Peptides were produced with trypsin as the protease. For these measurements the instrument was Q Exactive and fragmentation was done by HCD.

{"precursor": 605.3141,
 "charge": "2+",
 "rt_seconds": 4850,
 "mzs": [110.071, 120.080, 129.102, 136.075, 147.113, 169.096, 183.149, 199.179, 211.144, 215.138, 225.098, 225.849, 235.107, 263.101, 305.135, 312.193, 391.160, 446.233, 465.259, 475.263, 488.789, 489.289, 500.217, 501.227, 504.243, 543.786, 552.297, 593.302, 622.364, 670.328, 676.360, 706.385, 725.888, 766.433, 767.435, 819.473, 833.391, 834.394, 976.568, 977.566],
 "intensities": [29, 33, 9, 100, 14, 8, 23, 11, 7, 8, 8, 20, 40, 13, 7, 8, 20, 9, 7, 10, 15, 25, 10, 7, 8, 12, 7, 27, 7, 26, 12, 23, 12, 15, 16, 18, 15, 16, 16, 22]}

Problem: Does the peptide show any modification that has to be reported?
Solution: No modifications to list.

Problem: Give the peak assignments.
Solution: 235.107 a2, 120.080 F immonium, 593.302 y5, 706.385 y6, 391.160 b3, 819.473 y7, 147.113 y1, 263.101 b2, 129.102 y1-18, 446.233 y4, 504.243 b4

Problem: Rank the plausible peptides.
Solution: DFQLLFNNAK
Match probability: 99%

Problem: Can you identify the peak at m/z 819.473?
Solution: The m/z 819.473 peak is y7, meaning the last 7 residues (LLFNNAK), charge 1+.